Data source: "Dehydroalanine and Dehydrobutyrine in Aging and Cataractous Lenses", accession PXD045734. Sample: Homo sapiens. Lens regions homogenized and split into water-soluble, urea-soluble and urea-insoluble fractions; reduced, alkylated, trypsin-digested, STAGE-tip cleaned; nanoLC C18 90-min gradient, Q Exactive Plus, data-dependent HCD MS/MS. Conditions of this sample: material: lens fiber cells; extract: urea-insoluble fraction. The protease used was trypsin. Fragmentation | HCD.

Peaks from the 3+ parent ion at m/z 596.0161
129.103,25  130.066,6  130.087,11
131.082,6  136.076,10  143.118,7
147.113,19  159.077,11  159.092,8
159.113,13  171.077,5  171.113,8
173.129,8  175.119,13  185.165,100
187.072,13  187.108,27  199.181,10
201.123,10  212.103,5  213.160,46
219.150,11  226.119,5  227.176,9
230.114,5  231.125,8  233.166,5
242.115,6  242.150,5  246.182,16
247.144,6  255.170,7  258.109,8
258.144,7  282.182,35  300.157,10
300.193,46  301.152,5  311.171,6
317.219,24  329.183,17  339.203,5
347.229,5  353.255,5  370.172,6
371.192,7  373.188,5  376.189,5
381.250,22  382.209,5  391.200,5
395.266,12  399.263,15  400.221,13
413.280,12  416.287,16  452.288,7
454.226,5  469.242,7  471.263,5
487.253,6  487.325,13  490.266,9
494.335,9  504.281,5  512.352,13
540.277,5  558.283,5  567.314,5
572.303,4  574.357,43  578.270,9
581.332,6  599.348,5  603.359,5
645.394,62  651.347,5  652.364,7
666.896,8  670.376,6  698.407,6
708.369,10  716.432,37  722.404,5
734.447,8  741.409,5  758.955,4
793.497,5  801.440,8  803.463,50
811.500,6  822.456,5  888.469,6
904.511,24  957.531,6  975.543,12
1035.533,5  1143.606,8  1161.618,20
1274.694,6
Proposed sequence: VISVILGEATSAASAVAVK - 99%
Mods: none; Molecular formula: C79H140N20O26; Monoisotopic mass: 1785.0248 Da; Error: +1.0 ppm; Explained intensity: 71%; Backbone bonds with an ion: 16 of 18; Protein: Single-pass membrane and coiled-coil domain-containing protein 3 (SMCO3, A2RU48); Measured neutral mass: 1785.026 Da
Assigned peaks: 129.103 (y1-H2O) | 130.087 (y1-NH3) | 131.082 (SA-CO internal) | 143.118 (LG-CO internal) | 147.113 (y1) | 159.077 (SA internal) | 159.113 (y3^2) | 171.113 (LG internal) | 173.129 (IS-CO internal) | 185.165 (a2) | 187.072 (GE internal) | 187.108 (SV internal) | 199.181 (IL-CO internal) | 201.123 (IS internal) | 212.103 (SAA-H2O internal) | 213.160 (b2) | 227.176 (IL internal) | 230.114 (SAA internal) | 242.150 (AVA internal) | 246.182 (y2) | 258.109 (GEA internal) | 258.144 (SAV internal) | 282.182 (b3-H2O) | 300.157 (LGE internal) | 300.193 (b3) | 301.152 (AASA internal) | 317.219 (y3) | 329.183 (ASAV internal) | 371.192 (LGEA internal) | 381.250 (b4-H2O) | 399.263 (b4) | 416.287 (y4) | 487.325 (y5) | 494.335 (b5-H2O) | 572.303 (y13-H2O^2) | 574.357 (y6) | 645.394 (y7) | 716.432 (y8) | 803.463 (y9) | 811.500 (b8) | 904.511 (y10) | 957.531 (y11-H2O) | 975.543 (y11) | 1143.606 (y13-H2O) | 1161.618 (y13) | 1274.694 (y14)
Likely interfering peptide: DKFVIFLDVKHFSPEDLTVK (4+), giving 347.229 (y3) | 391.200 (b3) | 490.266 (b4) | 801.440 (y7) | 888.469 (y8) | 1035.533 (y9)